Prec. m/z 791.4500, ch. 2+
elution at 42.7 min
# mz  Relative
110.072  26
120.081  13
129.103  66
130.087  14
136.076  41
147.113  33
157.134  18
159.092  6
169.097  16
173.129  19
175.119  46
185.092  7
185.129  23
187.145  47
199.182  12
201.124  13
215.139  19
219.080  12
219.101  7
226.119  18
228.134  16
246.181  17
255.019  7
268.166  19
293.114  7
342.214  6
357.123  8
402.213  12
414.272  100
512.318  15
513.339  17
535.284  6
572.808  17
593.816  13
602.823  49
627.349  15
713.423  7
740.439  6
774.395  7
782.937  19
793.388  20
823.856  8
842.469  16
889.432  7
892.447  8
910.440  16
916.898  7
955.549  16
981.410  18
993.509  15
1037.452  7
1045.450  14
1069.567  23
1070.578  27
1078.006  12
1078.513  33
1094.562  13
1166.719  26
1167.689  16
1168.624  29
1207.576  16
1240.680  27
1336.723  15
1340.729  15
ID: KNVGLDIEAEVPAVK (prob. 0.99)
Modifications: none | Chemical formula: C70H120N18O23 | Calculated mass: 1580.8774 Da | Share of listed intensity explained: 42% | Backbone bonds with an ion: 9 of 14 | Protein match: T-complex protein 1 subunit theta (CCT8, P50990) | Precursor neutral mass: 1580.885 Da | Order not fixed by the main ion series: K1-V3, G4-L5, A9-E10, P12-A13
Labelled peaks: y1 at 147.113, y2 at 246.181, y4 at 414.272, y5 at 513.339, y7 at 713.423, y8 at 842.469, y9 at 955.549, y10 at 1070.578, y12 at 1240.680, b3 at 342.214, b5 at 512.318, b6 at 627.349, b7 at 740.439, b10 at 1069.567, b10++ at 535.284, b11 at 1168.624, b13 at 1336.723, y1-H2O at 129.103, y1-NH3 at 130.087, b2-NH3 at 226.119, p-NH3++ at 782.937, int. VPA at 268.166

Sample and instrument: Source species: Homo sapiens. The fragmentation method was HCD.